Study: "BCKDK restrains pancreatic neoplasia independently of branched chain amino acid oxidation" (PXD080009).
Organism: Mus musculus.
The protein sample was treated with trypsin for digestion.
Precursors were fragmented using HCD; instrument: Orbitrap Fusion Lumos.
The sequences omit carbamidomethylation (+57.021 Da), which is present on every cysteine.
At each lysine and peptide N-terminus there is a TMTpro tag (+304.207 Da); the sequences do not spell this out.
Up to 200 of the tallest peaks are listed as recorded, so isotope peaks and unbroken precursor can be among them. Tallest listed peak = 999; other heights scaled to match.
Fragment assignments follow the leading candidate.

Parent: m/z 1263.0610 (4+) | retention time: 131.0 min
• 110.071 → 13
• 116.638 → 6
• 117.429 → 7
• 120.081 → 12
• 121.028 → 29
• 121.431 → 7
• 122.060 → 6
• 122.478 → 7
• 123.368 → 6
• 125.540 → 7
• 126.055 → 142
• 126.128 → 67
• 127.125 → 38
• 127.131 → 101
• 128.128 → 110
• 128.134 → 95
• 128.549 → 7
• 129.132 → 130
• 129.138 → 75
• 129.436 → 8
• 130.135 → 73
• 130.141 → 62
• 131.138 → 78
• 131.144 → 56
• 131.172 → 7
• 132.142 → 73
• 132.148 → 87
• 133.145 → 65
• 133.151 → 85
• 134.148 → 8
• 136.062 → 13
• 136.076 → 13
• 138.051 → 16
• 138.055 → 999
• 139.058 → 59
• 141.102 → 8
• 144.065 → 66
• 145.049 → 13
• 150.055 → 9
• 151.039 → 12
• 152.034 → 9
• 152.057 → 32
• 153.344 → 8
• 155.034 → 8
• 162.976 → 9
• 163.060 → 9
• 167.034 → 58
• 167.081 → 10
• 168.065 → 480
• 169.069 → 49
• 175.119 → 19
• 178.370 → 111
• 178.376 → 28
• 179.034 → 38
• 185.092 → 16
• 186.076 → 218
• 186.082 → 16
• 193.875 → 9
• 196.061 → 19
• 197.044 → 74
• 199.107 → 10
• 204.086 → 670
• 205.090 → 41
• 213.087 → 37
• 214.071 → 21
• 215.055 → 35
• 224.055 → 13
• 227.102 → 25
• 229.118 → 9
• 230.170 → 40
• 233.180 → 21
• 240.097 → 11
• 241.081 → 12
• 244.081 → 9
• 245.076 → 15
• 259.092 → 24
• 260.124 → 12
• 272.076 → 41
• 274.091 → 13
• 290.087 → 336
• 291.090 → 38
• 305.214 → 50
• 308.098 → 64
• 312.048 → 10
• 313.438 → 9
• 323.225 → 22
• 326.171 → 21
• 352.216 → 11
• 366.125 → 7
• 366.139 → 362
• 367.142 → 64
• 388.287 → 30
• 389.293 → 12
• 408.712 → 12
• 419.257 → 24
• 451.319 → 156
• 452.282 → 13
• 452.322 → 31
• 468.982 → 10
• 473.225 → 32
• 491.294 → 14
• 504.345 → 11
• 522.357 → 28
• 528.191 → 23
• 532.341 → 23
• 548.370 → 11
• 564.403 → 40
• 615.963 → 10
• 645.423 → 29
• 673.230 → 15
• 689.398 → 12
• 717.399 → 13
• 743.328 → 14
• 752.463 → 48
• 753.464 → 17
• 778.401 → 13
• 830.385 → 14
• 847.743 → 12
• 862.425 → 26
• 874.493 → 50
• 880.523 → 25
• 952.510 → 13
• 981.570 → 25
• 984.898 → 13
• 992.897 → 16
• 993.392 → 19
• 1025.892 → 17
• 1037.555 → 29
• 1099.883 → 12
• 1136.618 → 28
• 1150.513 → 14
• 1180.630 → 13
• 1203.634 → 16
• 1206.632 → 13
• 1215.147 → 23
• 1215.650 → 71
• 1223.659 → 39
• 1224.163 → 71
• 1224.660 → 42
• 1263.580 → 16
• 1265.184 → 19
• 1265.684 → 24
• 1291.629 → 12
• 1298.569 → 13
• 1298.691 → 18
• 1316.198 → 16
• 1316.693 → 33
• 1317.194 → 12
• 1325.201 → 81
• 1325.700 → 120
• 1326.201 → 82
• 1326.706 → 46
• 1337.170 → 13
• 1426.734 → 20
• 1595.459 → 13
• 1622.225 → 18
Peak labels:
451.319,y1
564.403,y2
752.463,y4
880.523,y5
981.570,y6
491.294,y6 2+
419.257,b1
532.341,b2
645.423,b3
874.493,b5
1037.555,b6
1136.618,b7
1223.659,b8
778.401,y11-NH3 2+
1206.632,b8-NH3
504.345,a2
138.055,oxonium HexNAc fragment
144.065,oxonium HexNAc fragment
168.065,oxonium HexNAc-2H2O
186.076,oxonium HexNAc-H2O
204.086,oxonium HexNAc
290.087,oxonium NeuGc-H2O
308.098,oxonium NeuGc
366.139,oxonium HexHexNAc
528.191,oxonium Hex2HexNAc
1325.201,Y1 2+
1426.734,Y2 2+
136.076,imm. Y
305.214,tag ion
126.128,tag reporter
127.125,tag reporter
127.131,tag reporter
128.128,tag reporter
128.134,tag reporter
129.132,tag reporter
129.138,tag reporter
130.135,tag reporter
130.141,tag reporter
131.138,tag reporter
131.144,tag reporter
132.142,tag reporter
132.148,tag reporter
133.145,tag reporter
133.151,tag reporter
134.148,tag reporter
139.058,oxonium HexNAc fragment M+1
169.069,oxonium HexNAc-2H2O M+1
205.090,oxonium HexNAc M+1
291.090,oxonium NeuGc-H2O M+1
367.142,oxonium HexHexNAc M+1
452.322,y1 M+1
753.464,y4 M+1
1224.660,b8 M+1
1325.700,Y1 2+ M+1
1326.201,Y1 2+ M+2
1326.706,Y1 2+ M+3
Top hit: NLINDYVSN(+2601.89)QTQGMIK with an M+1 precursor
ID confidence: 90%
Modified residues: an N-glycan of composition HexNAc5Hex6NeuGc2 on N9
Molecular formula: C192[13C]14H337N31[15N]4O106S
Matched intensity: 74%
Backbone bonds with an ion: 12 of 15
Protein: Serine protease inhibitor A3K (Serpina3k, P07759)
Position in protein: 177-192
Neutral mass: 5048.215 Da (M+1 peak)
Order taken from the database: N4-D5, N9-Q10, G13-M14